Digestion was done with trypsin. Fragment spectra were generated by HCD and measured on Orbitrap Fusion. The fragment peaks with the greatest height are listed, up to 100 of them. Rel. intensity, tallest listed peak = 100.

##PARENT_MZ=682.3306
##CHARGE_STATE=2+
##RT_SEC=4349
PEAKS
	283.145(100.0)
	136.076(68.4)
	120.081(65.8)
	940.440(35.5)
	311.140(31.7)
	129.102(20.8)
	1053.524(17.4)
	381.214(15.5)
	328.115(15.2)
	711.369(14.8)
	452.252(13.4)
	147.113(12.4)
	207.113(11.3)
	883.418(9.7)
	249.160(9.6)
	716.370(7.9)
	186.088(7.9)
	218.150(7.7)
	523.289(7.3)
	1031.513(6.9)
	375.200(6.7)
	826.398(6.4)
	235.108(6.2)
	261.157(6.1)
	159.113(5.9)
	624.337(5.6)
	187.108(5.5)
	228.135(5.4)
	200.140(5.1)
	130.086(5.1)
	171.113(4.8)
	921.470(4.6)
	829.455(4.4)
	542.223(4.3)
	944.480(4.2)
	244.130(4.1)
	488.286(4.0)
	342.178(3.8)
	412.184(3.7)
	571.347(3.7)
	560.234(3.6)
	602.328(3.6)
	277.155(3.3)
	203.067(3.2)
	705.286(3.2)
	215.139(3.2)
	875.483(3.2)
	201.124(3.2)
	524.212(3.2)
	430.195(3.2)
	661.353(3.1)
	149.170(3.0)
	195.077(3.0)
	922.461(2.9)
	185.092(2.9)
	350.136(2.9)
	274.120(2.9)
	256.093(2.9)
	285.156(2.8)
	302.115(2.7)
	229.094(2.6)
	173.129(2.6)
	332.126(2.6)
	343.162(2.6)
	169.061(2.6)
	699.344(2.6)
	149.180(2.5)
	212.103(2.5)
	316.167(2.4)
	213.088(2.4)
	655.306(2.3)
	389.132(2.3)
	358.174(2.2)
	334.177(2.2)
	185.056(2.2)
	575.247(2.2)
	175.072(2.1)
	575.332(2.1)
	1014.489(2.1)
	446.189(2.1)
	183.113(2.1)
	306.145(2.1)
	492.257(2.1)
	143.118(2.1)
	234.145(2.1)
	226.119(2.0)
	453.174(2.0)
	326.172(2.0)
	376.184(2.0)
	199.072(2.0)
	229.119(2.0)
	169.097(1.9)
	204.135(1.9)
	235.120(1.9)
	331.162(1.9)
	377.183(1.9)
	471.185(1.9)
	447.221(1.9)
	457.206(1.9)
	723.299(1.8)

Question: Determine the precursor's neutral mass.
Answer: Neutral mass = 2 × (m/z − 1.00728) = 1362.647 Da.

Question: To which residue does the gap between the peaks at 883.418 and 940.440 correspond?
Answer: Measured gap 57.022 versus residue mass 57.021: a match to glycine (G).

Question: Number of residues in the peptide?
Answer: The peptide is 13 residues long.

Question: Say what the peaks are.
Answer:
147.11: y1
218.15: y2
381.21: y3
452.25: y4
523.29: y5
624.34: y6
711.37: y7
826.40: y8
883.42: y9
940.44: y10
1053.52: y11
311.14: b2
129.10: y1-H2O
130.09: y1-NH3
200.14: y2-H2O
201.12: y2-NH3
723.30: b7-NH3
283.15: a2
143.12: int LG-CO
171.11: int LG
175.07: int N[+0.9840]S-CO
185.06: int N[+0.9840]S-H2O
203.07: int N[+0.9840]S
207.11: int AY-CO
226.12: int TAA-H2O
228.14: int LGG
235.11: int AY
244.13: int TAA
249.16: int YL-CO
277.16: int YL
306.15: int AAY
331.16: int STAA
334.18: int YLG
343.16: int LGGN[+0.9840]
377.18: int AAYA
120.08: imm(F)
136.08: imm(Y)

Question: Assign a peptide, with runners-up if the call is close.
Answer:
1. FYLGGN[+0.9840]STAAYAK [almost certain, 99%]